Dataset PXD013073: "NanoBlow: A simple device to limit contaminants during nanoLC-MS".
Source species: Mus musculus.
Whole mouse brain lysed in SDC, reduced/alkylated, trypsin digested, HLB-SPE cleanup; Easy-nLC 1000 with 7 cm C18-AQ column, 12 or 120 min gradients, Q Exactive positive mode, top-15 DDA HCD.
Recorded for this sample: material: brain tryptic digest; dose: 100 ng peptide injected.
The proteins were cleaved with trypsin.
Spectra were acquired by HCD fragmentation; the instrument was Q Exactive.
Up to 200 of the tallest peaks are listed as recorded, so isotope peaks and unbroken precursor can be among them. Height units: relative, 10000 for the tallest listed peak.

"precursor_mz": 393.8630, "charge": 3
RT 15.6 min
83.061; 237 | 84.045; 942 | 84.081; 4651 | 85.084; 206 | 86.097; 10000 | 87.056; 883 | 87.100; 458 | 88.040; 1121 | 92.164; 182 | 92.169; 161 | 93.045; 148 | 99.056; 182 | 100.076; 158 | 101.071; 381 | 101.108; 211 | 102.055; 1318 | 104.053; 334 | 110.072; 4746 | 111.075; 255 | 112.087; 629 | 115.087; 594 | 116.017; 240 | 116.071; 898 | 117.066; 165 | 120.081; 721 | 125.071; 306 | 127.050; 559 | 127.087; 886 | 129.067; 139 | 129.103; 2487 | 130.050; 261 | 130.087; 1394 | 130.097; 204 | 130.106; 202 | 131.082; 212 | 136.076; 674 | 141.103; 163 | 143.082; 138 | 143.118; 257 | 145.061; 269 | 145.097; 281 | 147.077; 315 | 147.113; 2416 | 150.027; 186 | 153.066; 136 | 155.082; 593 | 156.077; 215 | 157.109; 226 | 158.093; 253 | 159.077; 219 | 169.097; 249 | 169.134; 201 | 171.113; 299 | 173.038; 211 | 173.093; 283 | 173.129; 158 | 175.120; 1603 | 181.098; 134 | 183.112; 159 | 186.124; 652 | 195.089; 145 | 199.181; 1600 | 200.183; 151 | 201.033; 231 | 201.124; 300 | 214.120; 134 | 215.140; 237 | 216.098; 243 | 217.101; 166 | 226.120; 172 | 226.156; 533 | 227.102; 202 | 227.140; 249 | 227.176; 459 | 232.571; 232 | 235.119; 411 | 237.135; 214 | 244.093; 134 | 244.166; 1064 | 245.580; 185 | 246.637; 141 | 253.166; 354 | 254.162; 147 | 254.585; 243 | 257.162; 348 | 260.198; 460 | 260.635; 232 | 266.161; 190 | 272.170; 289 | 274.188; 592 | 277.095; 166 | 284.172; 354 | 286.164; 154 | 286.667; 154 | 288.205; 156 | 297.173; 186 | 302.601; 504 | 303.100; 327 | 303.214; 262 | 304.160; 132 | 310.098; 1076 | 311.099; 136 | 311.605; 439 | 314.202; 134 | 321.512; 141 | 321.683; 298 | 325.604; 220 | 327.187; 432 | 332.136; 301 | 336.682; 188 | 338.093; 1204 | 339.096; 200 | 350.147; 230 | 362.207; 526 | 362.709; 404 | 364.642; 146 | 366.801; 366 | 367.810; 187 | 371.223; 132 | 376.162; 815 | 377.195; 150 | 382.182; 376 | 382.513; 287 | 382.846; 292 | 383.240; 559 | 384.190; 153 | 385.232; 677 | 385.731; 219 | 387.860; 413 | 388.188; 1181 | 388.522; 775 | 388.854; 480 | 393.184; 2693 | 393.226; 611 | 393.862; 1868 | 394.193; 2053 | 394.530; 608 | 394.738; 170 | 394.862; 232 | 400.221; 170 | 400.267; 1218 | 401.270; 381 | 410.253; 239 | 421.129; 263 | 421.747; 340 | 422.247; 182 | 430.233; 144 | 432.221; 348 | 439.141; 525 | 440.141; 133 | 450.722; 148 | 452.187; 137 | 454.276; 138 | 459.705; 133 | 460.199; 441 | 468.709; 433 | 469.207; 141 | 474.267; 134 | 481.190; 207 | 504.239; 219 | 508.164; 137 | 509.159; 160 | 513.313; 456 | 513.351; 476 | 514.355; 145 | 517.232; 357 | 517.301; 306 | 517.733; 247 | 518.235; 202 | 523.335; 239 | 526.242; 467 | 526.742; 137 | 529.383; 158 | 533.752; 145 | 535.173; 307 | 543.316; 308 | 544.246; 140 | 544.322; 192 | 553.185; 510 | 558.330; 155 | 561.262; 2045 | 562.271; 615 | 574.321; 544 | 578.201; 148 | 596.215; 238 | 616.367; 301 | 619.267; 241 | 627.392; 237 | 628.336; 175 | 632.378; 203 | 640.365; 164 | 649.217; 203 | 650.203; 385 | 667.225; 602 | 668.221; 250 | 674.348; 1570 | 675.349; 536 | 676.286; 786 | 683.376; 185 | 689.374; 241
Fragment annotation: immonium K-NH3 (84.081), immonium K-NH3 13C (85.084), immonium L/I (86.097), immonium N (87.056), immonium L/I 13C (87.100), immonium K (101.108), immonium H (110.072), immonium H 13C (111.075), immonium R-NH3 (112.087), a1 (116.017), y1-H2O (129.103), y1-NH3 (130.087), y1 (147.113), a2 (173.038), internal GH (195.089), b2 (201.033), internal TN (216.098), y2-H2O (226.156), y2-NH3 (227.140), y2 (244.166), internal RP (254.162), b5^2+ (277.095), a3 (310.098), a3 13C (311.099), y5^2+ (314.202), b6-NH3^2+ (325.604), y8^3+ (327.187), b3 (338.093), b3 13C (339.096), y6^2+ (371.223), y3-NH3 (383.240), prec-H2O^3+ (387.860), prec-NH3^3+ (388.188), prec-NH3^3+ 13C (388.522), prec-NH3^3+ 13C2 (388.854), prec^3+ (393.862), prec^3+ 13C (394.193), prec^3+ 13C2 (394.530), prec^3+ 13C3 (394.862), y3 (400.267), y3 13C (401.270), b4-H2O (421.129), y7^2+ (421.747), y7^2+ 13C (422.247), b4 (439.141), b4 13C (440.141), b8-H2O^2+ (459.705), b8-NH3^2+ (460.199), b8^2+ (468.709), b8^2+ 13C (469.207), y4 (513.351), y4 13C (514.355), b9^2+ (517.232), b9^2+ 13C (517.733), b9^2+ 13C2 (518.235), b5-H2O (535.173), b5 (553.185), y5 (627.392), b6-H2O (649.217), b6-NH3 (650.203), b6 (667.225)
Likeliest peptide: C(+39.99)GHTNNLRPK
Estimated confidence: medium, 75%
Next best: other (very low, 25%)